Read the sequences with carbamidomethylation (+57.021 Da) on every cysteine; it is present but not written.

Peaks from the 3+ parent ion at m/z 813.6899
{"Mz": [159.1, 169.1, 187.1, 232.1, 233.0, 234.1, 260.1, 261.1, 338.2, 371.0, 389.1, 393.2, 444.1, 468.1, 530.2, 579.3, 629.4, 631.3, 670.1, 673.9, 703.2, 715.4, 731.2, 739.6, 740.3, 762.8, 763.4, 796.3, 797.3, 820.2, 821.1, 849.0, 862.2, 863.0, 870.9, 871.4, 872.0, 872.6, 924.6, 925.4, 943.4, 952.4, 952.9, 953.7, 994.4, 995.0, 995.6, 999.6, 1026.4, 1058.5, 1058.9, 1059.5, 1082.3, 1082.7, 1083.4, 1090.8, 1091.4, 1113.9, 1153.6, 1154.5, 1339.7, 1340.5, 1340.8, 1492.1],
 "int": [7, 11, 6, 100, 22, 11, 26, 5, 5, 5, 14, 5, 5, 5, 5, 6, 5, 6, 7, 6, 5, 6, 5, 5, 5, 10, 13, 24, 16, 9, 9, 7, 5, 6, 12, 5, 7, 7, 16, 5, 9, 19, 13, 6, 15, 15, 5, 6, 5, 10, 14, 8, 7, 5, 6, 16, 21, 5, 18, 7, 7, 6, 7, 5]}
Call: CVEM(+15.99)YTDGKWNDKGCLQYR [0.99]
Matched intensity: 47% | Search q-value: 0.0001 | From protein: Pulmonary surfactant-associated protein A (Sftpa1, P35242) | Protein positions: 224-242 | Protein's organism: Mus musculus | Neutral mass: 2438.048 Da | Stretches of unproven order: C1-V2, G8-K9, N11-D12, G14-C15, L16-Q17, Y18-R19
Explained peaks: a2 (232.1); b2 (260.1); y6 (796.3); y15^2 (952.4); y9 (1153.6); y7 (924.6); y17^2 (1090.8); b3 (389.1); y14^2 (870.9); y12^2 (762.8); y13^2 (820.2); y15-18^2 (943.4); immonium W (159.1); y10 (1339.7); y9 13C (1154.5); y4 (579.3); y7 13C (925.4); y2 (338.2); y16^2 (1026.4)

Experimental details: Sample from Mus musculus. The sample was digested using trypsin. Fragment m/z values are accurate only to about 0.5.